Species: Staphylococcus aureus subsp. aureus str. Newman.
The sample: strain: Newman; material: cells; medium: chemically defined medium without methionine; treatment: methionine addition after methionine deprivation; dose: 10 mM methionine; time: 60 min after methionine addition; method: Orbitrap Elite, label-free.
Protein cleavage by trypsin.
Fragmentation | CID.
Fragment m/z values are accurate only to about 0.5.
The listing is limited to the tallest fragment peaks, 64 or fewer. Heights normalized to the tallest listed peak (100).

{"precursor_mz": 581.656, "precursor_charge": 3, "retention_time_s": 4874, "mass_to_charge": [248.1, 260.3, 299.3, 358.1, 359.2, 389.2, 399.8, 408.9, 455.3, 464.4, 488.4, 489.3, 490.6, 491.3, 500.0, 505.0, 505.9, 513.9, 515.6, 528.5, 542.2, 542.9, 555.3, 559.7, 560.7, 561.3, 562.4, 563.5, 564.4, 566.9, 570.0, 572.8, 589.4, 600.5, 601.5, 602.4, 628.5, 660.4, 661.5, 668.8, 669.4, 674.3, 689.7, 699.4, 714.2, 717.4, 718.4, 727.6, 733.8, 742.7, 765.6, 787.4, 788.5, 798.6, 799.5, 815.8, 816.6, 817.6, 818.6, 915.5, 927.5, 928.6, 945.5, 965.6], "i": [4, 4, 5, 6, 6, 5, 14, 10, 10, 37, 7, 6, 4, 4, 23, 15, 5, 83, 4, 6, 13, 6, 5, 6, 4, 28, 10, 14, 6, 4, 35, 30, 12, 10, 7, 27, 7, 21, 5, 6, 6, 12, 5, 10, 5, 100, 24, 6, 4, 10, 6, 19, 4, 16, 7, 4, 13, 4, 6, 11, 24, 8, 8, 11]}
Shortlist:
1) [Carbamidomethyl]-LKEQLEEVGATVEIK	0.25
2) [Carbamidomethyl]-LKEQLEEVGATVELK	0.25
3) LK[Carbamidomethyl]EQLEEVGATVEIK	0.15
Precursor neutral mass: 1741.946 Da
Ion assignments (top candidate):
260.3,y2
389.2,y3
488.4,y4
589.4,y5
660.4,y6
717.4,y7
359.2,y7²⁺
816.6,y8
408.9,y8²⁺
945.5,y9
787.4,y14²⁺
299.3,b2
669.4,b5
927.5,b7
464.4,b7²⁺
513.9,b8²⁺
542.2,b9²⁺
628.5,b11²⁺
742.7,b13²⁺
699.4,y7-H2O
455.3,b7-H2O²⁺
505.0,b8-H2O²⁺
399.8,b6²⁺ or y8-H2O²⁺
798.6,b6 or y8-H2O
661.5,y6 M+1
718.4,y7 M+1
817.6,y8 M+1
928.6,b7 M+1